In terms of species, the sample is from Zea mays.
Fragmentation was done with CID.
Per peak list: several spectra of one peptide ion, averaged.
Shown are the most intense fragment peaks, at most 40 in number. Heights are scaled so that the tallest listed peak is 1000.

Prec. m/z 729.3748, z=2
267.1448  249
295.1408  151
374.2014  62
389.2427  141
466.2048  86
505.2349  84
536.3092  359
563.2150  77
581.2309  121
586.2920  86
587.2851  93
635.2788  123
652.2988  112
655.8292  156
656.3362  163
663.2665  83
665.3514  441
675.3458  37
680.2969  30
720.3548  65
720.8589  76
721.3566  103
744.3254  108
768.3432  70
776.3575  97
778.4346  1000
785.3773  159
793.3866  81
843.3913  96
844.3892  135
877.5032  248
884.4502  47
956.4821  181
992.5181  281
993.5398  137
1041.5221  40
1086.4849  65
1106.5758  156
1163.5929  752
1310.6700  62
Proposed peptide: FFGNDVLEFLTR
Match probability: 99%
Modified residues: none
Formula: C69H100N16O19
Calculated mass: 1456.7351 Da
Cleavages seen: 9 of 11
Stretches of unproven order: L10-R12
Ion assignments:
ion	m/z
a(2)+	267.1448
b(2)+	295.1408
y(3)+	389.2427
b(4)+	466.2048
y(4)+	536.3092
b(5)-H2O+	563.2150
b(5)+	581.2309
a(6)+	652.2988
y(11)++	655.8292
y(11)++ M+1	656.3362
b(6)-NH3+	663.2665
y(5)+	665.3514
b(6)+	680.2969
prec-H2O++	720.3548
prec-NH3++	720.8589
prec-NH3++ M+1	721.3566
b(7)-NH3+	776.3575
y(6)+	778.4346
b(7)+	793.3866
y(7)+	877.5032
y(8)+	992.5181
y(9)+	1106.5758
y(10)+	1163.5929
y(11)+	1310.6700